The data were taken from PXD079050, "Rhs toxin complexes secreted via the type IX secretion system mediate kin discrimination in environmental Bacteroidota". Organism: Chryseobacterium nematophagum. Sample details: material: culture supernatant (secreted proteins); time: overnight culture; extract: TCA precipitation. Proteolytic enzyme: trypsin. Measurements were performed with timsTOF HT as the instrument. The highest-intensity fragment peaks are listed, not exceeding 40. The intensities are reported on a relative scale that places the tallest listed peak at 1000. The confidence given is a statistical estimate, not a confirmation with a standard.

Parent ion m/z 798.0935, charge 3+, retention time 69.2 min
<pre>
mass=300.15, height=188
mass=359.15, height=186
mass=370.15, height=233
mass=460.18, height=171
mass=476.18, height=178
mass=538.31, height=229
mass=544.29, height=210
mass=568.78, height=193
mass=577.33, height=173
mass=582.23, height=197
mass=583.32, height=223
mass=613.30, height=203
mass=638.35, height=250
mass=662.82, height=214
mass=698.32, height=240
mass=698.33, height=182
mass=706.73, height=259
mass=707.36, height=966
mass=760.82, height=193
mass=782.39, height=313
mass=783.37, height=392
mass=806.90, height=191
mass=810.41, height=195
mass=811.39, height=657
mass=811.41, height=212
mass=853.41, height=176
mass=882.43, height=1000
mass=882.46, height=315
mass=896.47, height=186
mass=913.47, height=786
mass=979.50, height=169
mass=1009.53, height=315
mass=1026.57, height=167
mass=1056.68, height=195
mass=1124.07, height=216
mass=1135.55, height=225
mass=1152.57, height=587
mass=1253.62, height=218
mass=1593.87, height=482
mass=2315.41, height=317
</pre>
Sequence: NISWADLLILTGNVALESMGFK
Chance of being right: 90%
Calculated monoisotopic mass: 2391.2508 Da
Matched intensity: 42%
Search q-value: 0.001
Species: Chryseobacterium nematophagum
Measured neutral mass: 2391.259 Da
Stretches of unproven order: N1-L8, G12-V14, E17-K22
Peak labels: 882.43 = y8, 913.47 = b8, 811.39 = y7, 1152.57 = y11, 783.37 = b7-17, 1009.53 = b9-17, 782.39 = b7-18, 698.32 = y6, 1135.55 = y11-17, 1253.62 = y12, 460.18 = int. SWAD, 1026.57 = b9